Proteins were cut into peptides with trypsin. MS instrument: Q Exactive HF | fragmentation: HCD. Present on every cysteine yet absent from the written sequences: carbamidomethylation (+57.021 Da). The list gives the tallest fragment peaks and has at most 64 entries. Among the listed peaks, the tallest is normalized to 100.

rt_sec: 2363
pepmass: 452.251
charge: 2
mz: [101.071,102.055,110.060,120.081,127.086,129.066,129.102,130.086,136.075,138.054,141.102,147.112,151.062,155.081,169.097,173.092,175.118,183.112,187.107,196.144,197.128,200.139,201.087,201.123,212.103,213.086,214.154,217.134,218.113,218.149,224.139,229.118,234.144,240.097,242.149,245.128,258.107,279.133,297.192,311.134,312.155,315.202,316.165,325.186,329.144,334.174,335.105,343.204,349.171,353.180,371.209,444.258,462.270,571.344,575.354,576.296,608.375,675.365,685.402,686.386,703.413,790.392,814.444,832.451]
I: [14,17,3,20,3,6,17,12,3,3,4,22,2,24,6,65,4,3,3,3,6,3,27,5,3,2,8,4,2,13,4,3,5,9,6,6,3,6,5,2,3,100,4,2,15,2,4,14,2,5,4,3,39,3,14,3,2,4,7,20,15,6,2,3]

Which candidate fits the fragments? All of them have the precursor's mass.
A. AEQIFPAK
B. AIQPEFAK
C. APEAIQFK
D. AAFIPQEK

A, that is, AEQIFPAK. Per candidate, the matched b and y ions number 9 for A, 3 for B, 3 for C and 2 for D.

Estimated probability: 99%
Marked peaks: 101.07 [Imm-Q]; 102.06 [Imm-E]; 120.08 [Imm-F]; 129.10 [y1-H2O]; 130.09 [y1-NH3]; 141.10 [int PA-CO]; 147.11 [y1]; 169.10 [int PA]; 173.09 [a2]; 200.14 [y2-H2O]; 201.09 [b2]; 201.12 [y2-NH3]; 214.15 [int QI-CO]; 217.13 [int FP-CO]; 218.15 [y2]; 240.10 [int EQ-H2O]; 242.15 [int QI]; 245.13 [int FP]; 258.11 [int EQ]; 297.19 [y3-H2O]; 311.13 [b3-H2O]; 315.20 [y3]; 316.17 [int FPA]; 329.14 [b3]; 444.26 [y4-H2O]; 462.27 [y4]; 575.35 [y5]; 686.39 [y6-NH3]; 703.41 [y6]; 814.44 [y7-H2O]; 832.45 [y7]